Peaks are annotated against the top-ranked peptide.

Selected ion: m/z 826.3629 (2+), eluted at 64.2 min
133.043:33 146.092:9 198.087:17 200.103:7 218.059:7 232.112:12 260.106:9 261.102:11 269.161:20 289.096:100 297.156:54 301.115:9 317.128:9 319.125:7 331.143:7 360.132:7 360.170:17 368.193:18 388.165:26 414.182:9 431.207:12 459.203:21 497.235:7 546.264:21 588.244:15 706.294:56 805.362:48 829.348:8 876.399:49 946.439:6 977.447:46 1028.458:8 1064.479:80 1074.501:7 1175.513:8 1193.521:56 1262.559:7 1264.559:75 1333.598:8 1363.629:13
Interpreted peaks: immonium C(cam) = 133.043 | internal AQ = 200.103 | internal GC[Carbamidomethyl] = 218.059 | internal C[Carbamidomethyl]V-CO = 232.112 | internal C[Carbamidomethyl]V = 260.106 | a3 = 261.102 | b3 = 289.096 | y3-H2O = 301.115 | internal GC[Carbamidomethyl]V = 317.128 | y3 = 319.125 | internal C[Carbamidomethyl]VA = 331.143 | a4 = 360.170 | b4 = 388.165 | a5 = 431.207 | b5 = 459.203 | y5 = 546.264 | b6 = 588.244 | y6 = 706.294 | y7 = 805.362 | b9-H2O = 829.348 | y8 = 876.399 | b10 = 946.439 | y9 = 977.447 | y10 = 1064.479 | y11-H2O = 1175.513 | y11 = 1193.521 | b12 = 1262.559 | y12 = 1264.559 | b13 = 1333.598 | y13 = 1363.629
Top candidate: AGC[Carbamidomethyl]VAESTAVC[Carbamidomethyl]RAQGD [high]
Chemical formula: C63H106N22O26S2
Calculated monoisotopic mass: 1650.7090 Da
Protein match: IgGFc-binding protein (FCGBP, Q9Y6R7)

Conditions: The analysed material came from Homo sapiens. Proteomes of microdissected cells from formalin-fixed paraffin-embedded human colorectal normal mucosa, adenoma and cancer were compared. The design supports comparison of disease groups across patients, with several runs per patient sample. Recorded for this sample: material: colorectal tissue, microdissected cells (FFPE); clinical group: normal mucosa. Note that fragmentation was by HCD.